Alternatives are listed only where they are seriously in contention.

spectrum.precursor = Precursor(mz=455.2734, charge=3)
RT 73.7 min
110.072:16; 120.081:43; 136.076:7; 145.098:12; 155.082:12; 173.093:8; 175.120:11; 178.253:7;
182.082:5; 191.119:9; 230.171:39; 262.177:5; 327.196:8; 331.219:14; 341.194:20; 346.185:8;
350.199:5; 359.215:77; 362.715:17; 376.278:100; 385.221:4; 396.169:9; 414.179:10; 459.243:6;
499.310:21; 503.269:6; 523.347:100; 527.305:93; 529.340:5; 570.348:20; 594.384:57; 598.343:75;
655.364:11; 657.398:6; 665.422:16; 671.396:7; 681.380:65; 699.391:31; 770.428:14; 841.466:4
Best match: (+229.16)-EPAATAAFK(+229.16) (0.99)
Calculated monoisotopic mass: 1362.7913 Da | Cleavages seen: 7 of 8 | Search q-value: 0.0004 | Neutral mass: 1362.798 Da | Order taken from the database: P2-A3
Peak assignments:
ion	m/z
F immonium	120.081
int. AT-28	145.098
int. AT-18	155.082
int. AT	173.093
intact tag	230.171
y_2^2	262.177
a_1	331.219
b_1	359.215
y_1	376.278
a_3	499.310
y_2	523.347
b_3	527.305
a_4	570.348
y_3	594.384
b_4	598.343
y_4	665.422
a_5	671.396
b_5-18	681.380
b_5	699.391
b_6	770.428
b_7	841.466

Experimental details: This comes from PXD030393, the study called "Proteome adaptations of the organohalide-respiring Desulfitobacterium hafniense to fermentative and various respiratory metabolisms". Species sampled: Desulfitobacterium hafniense DCB-2. Sample details: strain: DCB-2; material: cells; extract: OFF-Gel peptide fraction; fraction: 04. The proteins were cleaved with trypsin. Precursors were fragmented using HCD; instrument: Orbitrap Fusion Lumos.